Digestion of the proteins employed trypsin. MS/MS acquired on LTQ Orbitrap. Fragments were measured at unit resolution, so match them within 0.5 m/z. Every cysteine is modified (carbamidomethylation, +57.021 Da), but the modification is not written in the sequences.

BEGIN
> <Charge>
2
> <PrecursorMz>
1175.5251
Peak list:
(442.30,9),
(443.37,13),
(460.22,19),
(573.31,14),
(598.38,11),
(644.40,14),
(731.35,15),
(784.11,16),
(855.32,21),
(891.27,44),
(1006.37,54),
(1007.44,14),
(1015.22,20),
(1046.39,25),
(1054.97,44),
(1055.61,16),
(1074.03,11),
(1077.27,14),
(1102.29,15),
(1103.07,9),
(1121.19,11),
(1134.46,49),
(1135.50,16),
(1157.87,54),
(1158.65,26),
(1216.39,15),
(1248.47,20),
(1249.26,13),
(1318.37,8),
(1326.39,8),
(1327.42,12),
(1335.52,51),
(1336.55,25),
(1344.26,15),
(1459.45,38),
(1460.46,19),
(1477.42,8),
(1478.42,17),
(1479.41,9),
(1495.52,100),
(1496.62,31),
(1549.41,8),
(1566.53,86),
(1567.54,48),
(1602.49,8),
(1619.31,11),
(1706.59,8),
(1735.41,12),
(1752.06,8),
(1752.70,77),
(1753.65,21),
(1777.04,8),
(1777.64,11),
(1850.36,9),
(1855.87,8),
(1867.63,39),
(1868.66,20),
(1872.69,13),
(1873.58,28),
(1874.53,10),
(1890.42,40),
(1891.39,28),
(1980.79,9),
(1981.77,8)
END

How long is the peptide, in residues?
The peptide has 22 residues.

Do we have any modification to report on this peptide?
No modifications to list.

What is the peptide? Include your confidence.
LQGALDWACSNGADCSAIQQGK
Confidence: high, 99%

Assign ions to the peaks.
460.22 (y4) | 573.31 (y5) | 598.38 (b6) | 644.40 (y6) | 731.35 (y7) | 784.11 (b7 or y15^2) | 855.32 (b8) | 891.27 (y8) | 1006.37 (y9) | 1007.44 (y9 isotope) | 1015.22 (b9) | 1054.97 (y20^2) | 1077.27 (y10) | 1102.29 (b10) | 1134.46 (y11) | 1135.50 (y11 isotope) | 1216.39 (b11) | 1248.47 (y12) | 1318.37 (y13-17) | 1326.39 (b13-18) | 1327.42 (b13-17) | 1335.52 (y13) | 1336.55 (y13 isotope) | 1459.45 (b14) | 1460.46 (b14 isotope) | 1477.42 (y14-18) | 1478.42 (y14-17) | 1479.41 (y14-17 isotope) | 1495.52 (y14) | 1496.62 (y14 isotope) | 1549.41 (y15-17) | 1566.53 (y15) | 1567.54 (y15 isotope) | 1602.49 (b15-17) | 1706.59 (b16) | 1752.70 (y16) | 1753.65 (y16 isotope) | 1777.64 (b17) | 1867.63 (y17) | 1868.66 (y17 isotope) | 1872.69 (b18-18) | 1873.58 (b18-17) | 1874.53 (b18-17 isotope) | 1980.79 (y18) | 1981.77 (y18 isotope)

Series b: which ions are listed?
b6, b8, b9, b10, b11, b14, b16 and b17.

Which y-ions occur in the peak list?
y4, y5, y6, y7, y8, y9, y10, y11, y12, y13, y14, y15, y16, y17, y18 and y20.

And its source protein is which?
Beta-1,3-glucanase (OJ1058_A12.142, B9FXP4), residues 389 to 410.